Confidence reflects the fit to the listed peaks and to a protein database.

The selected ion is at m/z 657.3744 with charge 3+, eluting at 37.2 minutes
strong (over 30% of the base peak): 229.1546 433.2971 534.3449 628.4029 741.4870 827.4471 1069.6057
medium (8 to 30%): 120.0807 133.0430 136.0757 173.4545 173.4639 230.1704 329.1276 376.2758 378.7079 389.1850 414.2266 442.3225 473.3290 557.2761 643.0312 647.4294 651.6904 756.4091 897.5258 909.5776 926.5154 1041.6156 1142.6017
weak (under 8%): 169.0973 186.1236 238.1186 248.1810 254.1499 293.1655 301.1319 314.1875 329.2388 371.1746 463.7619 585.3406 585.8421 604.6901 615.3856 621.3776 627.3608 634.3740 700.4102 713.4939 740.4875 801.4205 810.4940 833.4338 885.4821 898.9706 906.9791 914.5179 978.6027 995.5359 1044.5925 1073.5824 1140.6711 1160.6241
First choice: [TMT6plex]-NSPVEAVFSYLTGK[TMT6plex], high
PTMs: a TMT 6/10/11-plex tag on the N-terminus and a TMT 6/10/11-plex tag on K14
Theoretical neutral mass: 1969.0926 Da
Bonds covered: 10 of 13
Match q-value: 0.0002
Protein: Nuclear pore complex protein Nup98-Nup96 (NUP98, P52948)
Residues: 1328-1341
Observed mass: 1969.101 Da
Order taken from the database: N1-V4
Fragment ions: 376.2758 [y1 +K[TMT6plex]], 433.2971 [y2 +G], 534.3449 [y3 +T], 647.4294 [y4 +L], 810.4940 [y5 +Y], 897.5258 [y6 +S], 1044.5925 [y7 +F], 627.3608 [b4], 756.4091 [b5 +E], 827.4471 [b6 +A], 926.5154 [b7 +V], 1073.5824 [b8 +F], 1160.6241 [b9 +S], 1142.6017 [b9-H2O], 651.6904 [prec-NH3 3+], 120.0807 [Imm-F], 136.0757 [Imm-Y], 230.1704 [cleaved tag]

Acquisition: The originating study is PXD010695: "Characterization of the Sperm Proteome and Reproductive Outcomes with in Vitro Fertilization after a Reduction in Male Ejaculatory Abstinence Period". Taxon: Homo sapiens. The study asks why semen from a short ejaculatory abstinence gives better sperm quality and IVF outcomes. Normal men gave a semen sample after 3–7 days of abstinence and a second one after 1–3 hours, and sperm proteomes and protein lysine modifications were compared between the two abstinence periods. Sample conditions: material: sperm from semen; clinical group: normal. Protein cleavage by trypsin. Spectra were acquired by HCD fragmentation; the instrument was Orbitrap Fusion.